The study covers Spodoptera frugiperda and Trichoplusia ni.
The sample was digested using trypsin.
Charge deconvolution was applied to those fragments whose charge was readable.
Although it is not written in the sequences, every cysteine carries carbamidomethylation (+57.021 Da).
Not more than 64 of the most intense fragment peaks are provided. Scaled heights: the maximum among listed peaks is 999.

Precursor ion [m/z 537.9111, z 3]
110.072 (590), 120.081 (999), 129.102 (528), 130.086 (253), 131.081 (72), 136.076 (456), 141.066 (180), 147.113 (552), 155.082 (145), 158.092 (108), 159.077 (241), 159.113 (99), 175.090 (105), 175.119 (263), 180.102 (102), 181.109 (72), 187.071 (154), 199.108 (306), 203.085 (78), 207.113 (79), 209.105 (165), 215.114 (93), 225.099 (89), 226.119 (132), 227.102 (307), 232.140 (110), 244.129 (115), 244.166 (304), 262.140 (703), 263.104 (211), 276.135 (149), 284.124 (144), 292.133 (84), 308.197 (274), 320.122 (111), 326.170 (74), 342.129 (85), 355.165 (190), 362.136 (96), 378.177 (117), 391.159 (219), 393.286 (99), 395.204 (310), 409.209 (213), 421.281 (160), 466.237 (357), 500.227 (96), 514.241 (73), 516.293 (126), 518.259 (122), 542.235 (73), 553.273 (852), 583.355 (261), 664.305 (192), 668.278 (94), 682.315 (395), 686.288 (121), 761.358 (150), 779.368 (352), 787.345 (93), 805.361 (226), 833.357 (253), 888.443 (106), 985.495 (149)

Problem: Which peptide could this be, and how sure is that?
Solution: GEFAHSGFPESAYGR (confidence 0.99)

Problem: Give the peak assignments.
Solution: imm F 120.08; y5 553.27; imm H 110.07; imm Y 136.08; y6 682.32; y4 466.24; y7 779.37; y3 395.20; int PE 227.10; int PE-CO 199.11; y1 175.12; b8 833.36; a2 159.08; a8 805.36; y6-H2O 664.31; int AH 209.11; b2 187.07; y7-H2O 761.36; b7 686.29; y3-NH3 378.18; y2 232.14; y1-NH3 158.09; b7-H2O 668.28; y2-NH3 215.11; int HS 225.10; b5 542.24; a5 514.24; int AH-CO 181.11

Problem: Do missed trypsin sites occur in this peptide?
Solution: Missed cleavages: none.

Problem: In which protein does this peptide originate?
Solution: DNA mismatch repair protein (LOC118281706, A0A9R0DKA6, Spodoptera frugiperda), residues 260 to 274 (other genes whose proteins hold it: 2).

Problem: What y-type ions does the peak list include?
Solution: y1, y2, y3, y4, y5, y6 and y7.

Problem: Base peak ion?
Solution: m/z 120.081 is identified as imm F, representing the immonium ion of phenylalanine.